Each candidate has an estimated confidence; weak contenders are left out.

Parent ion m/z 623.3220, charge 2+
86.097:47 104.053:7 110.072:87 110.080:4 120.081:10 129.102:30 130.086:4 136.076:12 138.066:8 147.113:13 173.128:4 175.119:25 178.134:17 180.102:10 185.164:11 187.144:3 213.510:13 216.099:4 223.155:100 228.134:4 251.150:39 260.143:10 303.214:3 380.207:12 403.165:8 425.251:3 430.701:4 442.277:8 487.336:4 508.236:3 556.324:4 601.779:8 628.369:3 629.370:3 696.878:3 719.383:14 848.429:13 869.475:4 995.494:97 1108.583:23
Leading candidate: HIFEYNPAVR [very high]
Elemental formula: C58H84N16O15; Calculated mass: 1244.6302 Da; Matched intensity: 73%; Bonds covered: 7 of 9; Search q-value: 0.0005; From protein: Glutathione synthetase (DPMN_140667, A0A9D4G854); Protein positions: 226-235; Organism: Dreissena polymorpha; Precursor neutral mass: 1244.629 Da
Identified fragments:
223.155  a2
995.494  y8
110.072  imm. H
86.097  imm. L/I
251.150  b2
175.119  y1
1108.583  y9
719.383  y6
848.429  y7
380.207  b3-H2O
136.076  imm. Y
120.081  imm. F
442.277  y4
556.324  y5
425.251  y4-NH3

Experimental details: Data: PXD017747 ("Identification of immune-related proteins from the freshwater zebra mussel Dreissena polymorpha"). The sample material stems from Dreissena polymorpha. Peptides were produced with trypsin as the protease. Instrument used: Q Exactive HF.